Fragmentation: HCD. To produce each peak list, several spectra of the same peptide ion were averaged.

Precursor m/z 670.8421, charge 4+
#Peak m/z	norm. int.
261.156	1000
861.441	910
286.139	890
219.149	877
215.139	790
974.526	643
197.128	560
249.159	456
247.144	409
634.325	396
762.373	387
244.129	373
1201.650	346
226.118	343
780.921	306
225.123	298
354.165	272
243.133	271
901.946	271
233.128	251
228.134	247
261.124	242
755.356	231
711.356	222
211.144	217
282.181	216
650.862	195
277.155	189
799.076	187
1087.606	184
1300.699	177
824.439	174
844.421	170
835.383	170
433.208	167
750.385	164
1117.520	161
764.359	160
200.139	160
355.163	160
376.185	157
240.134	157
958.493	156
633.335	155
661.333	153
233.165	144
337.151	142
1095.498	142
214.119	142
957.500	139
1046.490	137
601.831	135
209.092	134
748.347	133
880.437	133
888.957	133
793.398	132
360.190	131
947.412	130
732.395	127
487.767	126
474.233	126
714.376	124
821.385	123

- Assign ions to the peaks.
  [(261.156, "y2 +NK"), (376.185, "y3 +D"), (762.373, "y6 +TRE"), (861.441, "y7 +V"), (974.526, "y8 +I"), (487.767, "y8^2"), (1087.606, "y9 +L"), (1201.650, "y10 +N"), (650.862, "y11^2 +V"), (732.395, "y12^2 +Y"), (780.921, "y13^2 +P"), (824.439, "y14^2 +S"), (888.957, "y15^2 +E"), (799.076, "y20^3"), (286.139, "b3 +DGI"), (433.208, "b4 +F"), (244.129, "y2-NH3"), (844.421, "y7-NH3"), (957.500, "y8-NH3"), (880.437, "y15-NH3^2"), (901.946, "b16-NH3^2"), (200.139, "int. NL-CO"), (214.119, "int. VN"), (219.149, "int. FV-CO"), (228.134, "int. NL"), (233.128, "int. PY-CO"), (247.144, "int. FV"), (261.124, "int. PY"), (360.190, "int. PYV"), (474.233, "int. PYVN"), (958.493, "y8-NH3 isotope")]

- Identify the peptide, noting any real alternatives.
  {"DGIFVEDKESPYVNLIVTREDNK": "confident, 99%"}

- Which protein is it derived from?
  D-methionine-binding lipoprotein MetQ (metQ, P28635), residues 216 to 238.

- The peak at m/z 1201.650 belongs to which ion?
  That's y10 at m/z 1201.650, in other words the last 10 residues (NLIVTREDNK), charge 1+.